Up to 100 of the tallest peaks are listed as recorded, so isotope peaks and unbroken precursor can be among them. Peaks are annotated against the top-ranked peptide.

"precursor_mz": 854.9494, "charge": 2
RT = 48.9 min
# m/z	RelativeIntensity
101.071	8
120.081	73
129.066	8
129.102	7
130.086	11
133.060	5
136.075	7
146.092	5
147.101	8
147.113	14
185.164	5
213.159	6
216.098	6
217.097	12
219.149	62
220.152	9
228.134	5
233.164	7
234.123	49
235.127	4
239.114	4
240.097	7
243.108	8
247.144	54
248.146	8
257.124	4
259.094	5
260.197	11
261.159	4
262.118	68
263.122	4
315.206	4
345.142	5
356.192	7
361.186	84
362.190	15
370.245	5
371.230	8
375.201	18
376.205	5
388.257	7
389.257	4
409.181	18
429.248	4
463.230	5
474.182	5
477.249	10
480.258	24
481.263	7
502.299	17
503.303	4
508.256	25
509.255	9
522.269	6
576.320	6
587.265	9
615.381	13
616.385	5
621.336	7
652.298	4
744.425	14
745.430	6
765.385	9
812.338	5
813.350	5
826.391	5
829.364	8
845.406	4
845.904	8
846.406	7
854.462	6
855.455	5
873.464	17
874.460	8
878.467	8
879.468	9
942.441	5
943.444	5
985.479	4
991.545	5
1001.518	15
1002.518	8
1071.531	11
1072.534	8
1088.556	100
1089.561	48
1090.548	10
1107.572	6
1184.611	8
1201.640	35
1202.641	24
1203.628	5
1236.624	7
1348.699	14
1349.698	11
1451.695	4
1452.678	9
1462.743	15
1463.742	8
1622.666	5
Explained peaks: no assignments
Leading candidate: unidentified

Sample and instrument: Cleavage enzyme: trypsin. Measured on Q Exactive HF (HCD).